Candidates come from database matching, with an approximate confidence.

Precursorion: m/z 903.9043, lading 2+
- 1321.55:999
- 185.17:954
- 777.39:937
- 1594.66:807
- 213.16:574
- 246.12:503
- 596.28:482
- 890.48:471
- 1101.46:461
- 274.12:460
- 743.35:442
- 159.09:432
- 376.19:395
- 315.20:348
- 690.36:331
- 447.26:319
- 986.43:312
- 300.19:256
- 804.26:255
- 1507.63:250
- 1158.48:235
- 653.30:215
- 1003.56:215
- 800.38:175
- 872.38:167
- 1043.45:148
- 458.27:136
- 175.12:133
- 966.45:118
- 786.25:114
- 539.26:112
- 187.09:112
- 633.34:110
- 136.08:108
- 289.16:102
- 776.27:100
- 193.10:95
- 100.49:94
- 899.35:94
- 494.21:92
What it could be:
#1 LVSWYD(cam)NEFGYSNR (uncertain)
#2 LVSWYDNE(cam)FGYSNR (outside chance)
Localization is not certain.
Observed mass: 1805.794 Da
Marked peaks, assuming the first: 136.08 [Imm-Y] | 159.09 [Imm-W] | 175.12 [y1] | 185.17 [a2] | 213.16 [b2] | 246.12 [SW-CO internal] | 274.12 [SW internal] | 289.16 [y2] | 300.19 [b3] | 376.19 [y3] | 539.26 [y4] | 596.28 [y5] | 743.35 [y6] | 872.38 [y7] | 986.43 [y8] | 1158.48 [y9] | 1321.55 [y10] | 1507.63 [y11] | 1594.66 [y12]

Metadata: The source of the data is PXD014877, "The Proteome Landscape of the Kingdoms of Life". Protease for the digest: trypsin. Instrument = Q Exactive; fragmentation = HCD.